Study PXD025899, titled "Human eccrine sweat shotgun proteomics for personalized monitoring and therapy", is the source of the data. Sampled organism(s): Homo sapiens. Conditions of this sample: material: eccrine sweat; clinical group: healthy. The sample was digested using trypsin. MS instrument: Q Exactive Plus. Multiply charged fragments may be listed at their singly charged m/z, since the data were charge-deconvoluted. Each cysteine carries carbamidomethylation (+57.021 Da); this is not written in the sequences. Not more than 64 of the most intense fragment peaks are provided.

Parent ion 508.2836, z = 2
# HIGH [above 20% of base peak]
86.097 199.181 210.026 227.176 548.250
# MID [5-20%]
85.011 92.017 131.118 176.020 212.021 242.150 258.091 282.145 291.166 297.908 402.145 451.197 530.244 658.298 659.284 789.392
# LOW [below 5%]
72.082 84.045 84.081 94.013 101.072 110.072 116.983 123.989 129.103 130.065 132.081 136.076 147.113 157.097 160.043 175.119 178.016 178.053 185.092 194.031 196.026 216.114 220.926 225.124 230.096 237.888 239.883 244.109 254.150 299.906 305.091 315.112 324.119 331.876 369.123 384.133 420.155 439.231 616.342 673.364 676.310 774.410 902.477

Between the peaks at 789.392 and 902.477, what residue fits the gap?
The gap equals 113.085 and corresponds to leucine or isoleucine (L/I), which has a residue mass of 113.084.

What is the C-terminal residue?
Lysine (K).

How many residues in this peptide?
Its length is 9 residues.

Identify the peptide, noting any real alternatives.
#1 IILQPCGSK - 99%

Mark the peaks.
L/I immonium 86.097, y5 548.250, a2 199.181, b2 227.176, y7 789.392, y6-NH3 659.284, y4 451.197, y3 291.166, internal PC 258.091, internal LQ 242.150, y6-H2O 658.298, internal PCGS 402.145, y5-H2O 530.244, y8 902.477, internal PCG 315.112, Q immonium 101.072, internal PC-CO 230.096, y1-H2O 129.103, y6 676.310, Q-NH3 immonium 84.045, y1 147.113, K-NH3 immonium 84.081, internal CGS 305.091

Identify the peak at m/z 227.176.
It is b2 at m/z 227.176: the first 2 residues (II), charge 1+.

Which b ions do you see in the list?
b2.